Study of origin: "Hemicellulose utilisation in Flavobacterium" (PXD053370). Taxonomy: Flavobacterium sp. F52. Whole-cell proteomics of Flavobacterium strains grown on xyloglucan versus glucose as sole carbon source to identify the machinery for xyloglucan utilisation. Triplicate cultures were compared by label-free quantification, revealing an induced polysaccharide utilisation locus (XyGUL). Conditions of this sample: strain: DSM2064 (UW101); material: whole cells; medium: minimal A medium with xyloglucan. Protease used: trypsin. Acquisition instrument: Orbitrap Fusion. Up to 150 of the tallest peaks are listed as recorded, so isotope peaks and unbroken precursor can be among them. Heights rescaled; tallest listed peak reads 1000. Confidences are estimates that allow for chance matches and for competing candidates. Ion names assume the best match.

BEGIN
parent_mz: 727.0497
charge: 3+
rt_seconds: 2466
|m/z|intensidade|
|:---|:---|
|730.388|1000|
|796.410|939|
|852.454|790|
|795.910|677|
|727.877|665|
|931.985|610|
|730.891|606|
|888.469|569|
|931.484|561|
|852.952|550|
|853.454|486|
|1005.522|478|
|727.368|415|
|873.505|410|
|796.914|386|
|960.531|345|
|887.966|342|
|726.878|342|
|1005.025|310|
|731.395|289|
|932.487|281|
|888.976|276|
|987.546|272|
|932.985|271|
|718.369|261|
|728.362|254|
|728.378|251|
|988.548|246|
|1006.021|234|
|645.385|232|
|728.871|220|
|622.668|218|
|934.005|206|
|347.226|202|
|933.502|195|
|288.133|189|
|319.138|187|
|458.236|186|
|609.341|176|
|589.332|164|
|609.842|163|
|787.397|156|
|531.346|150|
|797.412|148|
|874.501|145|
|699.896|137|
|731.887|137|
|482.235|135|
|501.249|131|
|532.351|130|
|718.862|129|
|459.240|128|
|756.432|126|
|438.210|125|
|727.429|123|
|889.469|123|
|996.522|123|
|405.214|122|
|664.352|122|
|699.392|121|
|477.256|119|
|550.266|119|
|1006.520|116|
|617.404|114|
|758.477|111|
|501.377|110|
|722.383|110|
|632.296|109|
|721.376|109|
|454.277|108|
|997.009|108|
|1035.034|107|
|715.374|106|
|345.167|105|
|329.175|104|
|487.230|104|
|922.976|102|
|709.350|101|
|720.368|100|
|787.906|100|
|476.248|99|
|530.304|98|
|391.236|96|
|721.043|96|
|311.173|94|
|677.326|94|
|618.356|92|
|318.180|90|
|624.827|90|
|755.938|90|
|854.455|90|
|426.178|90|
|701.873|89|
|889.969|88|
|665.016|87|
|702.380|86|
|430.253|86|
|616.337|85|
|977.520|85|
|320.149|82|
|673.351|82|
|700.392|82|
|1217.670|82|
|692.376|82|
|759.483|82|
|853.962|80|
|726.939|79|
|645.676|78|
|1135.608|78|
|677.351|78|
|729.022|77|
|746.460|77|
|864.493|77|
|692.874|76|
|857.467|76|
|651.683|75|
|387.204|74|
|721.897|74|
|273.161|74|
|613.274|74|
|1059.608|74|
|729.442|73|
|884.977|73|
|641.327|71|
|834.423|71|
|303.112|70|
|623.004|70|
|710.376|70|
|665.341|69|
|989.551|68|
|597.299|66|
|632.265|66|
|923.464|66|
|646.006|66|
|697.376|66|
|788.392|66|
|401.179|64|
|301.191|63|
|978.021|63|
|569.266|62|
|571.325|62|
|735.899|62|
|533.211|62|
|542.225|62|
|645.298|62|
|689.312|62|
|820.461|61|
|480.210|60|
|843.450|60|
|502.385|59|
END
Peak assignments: int MGN (303.11) | b3 (318.18) | b4-18 (387.20) | b4 (405.21) | b5-18 (458.24) | b5 (476.25) | y4 (501.38) | y4 13C (502.39) | y9^2 (530.30) | b6-18 (571.33) | b6 (589.33) | y11^2 (609.34) | y11^2 13C (609.84) | a7 (692.38) | y13^2 (701.87) | y13^2 13C (702.38) | b7 (720.37) | p-18^3 (721.04) | p-18^3 13C (721.38) | y14^2 (730.39) | y14^2 13C (730.89) | y14^2 13C2 (731.40) | y15-17^2 (787.40) | y15^2 (795.91) | y15^2 13C (796.41) | y15^2 13C2 (796.91) | y15^2 13C3 (797.41) | y16-18^2 (843.45) | y16^2 (852.45) | y16^2 13C (852.95) | y16^2 13C2 (853.45) | y16^2 13C3 (853.96) | y7 (873.51) | y7 13C (874.50) | y17^2 (887.97) | y17^2 13C (888.47) | y17^2 13C2 (888.98) | y18-17^2 (922.98) | y18^2 (931.48) | y18^2 13C (931.99) | y18^2 13C2 (932.49) | y18^2 13C3 (932.99) | y8 (960.53) | y19-17^2 (996.52) | y19^2 (1005.03) | y19^2 13C (1005.52) | y19^2 13C2 (1006.02) | y19^2 13C3 (1006.52) | y9 (1059.61) | y11 (1217.67)
Putative peptide: GIFSALMGNAGTVSQEDLLKK (firm)
Modified residues: none; Share of listed intensity explained: 53%; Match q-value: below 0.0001; Residues whose order the peaks leave open: G1-I2, N9-A10, G11-T12, Q15-D17, L18-K21
Likely co-fragmented peptide: FGNFNDLNAILSK, 2+, precursor 726.88. Ions: b3 (319.14) | y3 (347.23) | y5 (531.35) | y7 (758.48) | y9 (987.55)